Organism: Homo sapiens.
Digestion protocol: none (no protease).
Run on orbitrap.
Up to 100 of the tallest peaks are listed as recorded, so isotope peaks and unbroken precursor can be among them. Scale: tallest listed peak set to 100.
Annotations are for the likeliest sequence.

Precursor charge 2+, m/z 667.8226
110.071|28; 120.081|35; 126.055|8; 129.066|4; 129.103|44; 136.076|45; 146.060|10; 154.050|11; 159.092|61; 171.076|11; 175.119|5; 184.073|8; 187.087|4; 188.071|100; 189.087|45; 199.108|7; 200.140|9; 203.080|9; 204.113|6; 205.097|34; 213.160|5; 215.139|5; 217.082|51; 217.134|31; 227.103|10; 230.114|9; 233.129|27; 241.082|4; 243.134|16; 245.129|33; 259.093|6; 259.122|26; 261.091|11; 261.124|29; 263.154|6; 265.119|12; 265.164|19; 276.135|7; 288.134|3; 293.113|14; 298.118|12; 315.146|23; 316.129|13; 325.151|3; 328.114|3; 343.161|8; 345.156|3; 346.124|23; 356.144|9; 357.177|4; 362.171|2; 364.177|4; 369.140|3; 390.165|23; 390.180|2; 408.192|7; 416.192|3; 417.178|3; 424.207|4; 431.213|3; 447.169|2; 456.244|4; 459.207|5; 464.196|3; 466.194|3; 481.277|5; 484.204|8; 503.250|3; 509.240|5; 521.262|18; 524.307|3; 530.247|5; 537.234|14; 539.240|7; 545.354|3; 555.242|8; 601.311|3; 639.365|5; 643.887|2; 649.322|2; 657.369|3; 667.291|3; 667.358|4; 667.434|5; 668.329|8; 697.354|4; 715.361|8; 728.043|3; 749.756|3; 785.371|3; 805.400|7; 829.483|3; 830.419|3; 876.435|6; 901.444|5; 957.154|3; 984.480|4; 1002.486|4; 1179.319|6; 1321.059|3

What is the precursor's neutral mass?
M = (m/z − 1.00728) × 2 = 1333.631 Da.

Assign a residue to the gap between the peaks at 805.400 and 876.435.
The peaks are 71.035 apart, matching alanine (A) with residue mass 71.037.

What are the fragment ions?
159.092 [Imm-W]; 187.087 [y1-H2O]; 189.087 [a2]; 205.097 [y1]; 217.082 [b2]; 315.146 [y2-H2O]; 316.129 [y2-NH3]; 328.114 [b3-H2O]; 345.156 [internal GWT]; 346.124 [b3]; 416.192 [y3-H2O]; 417.178 [y3-NH3]; 431.213 [a4]; 459.207 [b4]; 530.247 [b5]; 697.354 [b7-H2O]; 715.361 [b7]; 805.400 [y6]; 876.435 [y7]; 901.444 [b8]; 984.480 [b9-H2O]; 1002.486 [b9]

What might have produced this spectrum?
SEELAKGWTQW (prob. 0.99)